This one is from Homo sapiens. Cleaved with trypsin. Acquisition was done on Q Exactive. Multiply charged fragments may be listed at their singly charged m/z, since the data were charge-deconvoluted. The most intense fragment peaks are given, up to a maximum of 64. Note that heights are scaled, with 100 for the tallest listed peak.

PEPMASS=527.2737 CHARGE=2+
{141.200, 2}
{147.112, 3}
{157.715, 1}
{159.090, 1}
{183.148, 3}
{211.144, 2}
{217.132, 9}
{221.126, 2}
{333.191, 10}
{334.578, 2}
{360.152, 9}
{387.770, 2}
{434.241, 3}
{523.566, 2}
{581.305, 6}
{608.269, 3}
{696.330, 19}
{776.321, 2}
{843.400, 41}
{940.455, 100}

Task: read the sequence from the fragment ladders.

Precursor at m/z 527.2737 and 2+, hence neutral mass 1052.533 Da.

Start at 19.018 (water plus a proton) and follow the y series from the C-terminus:
y1 147.112: +128.094 = K
y2 333.191: +186.079 = W
y3 434.241: +101.050 = T
y4 581.305: +147.064 = F
y5 696.330: +115.025 = D
y6 843.400: +147.070 = F
y7 940.455: +97.055 = P
From the final y ion to the full peptide (MH+): 113.09 = L/I

Peptide match LPFDFTWK; calc. mass 1052.533 Da. The steps do not tell L from I, so the letters chosen there are not shown by the ladders.

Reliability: 99%
Explained peaks: 147.112: y1, 333.191: y2, 434.241: y3, 581.305: y4, 696.330: y5, 843.400: y6, 940.455: y7, 211.144: b2, 183.148: a2, 360.152: internal PFD, 608.269: internal PFDFT, 159.090: Imm-W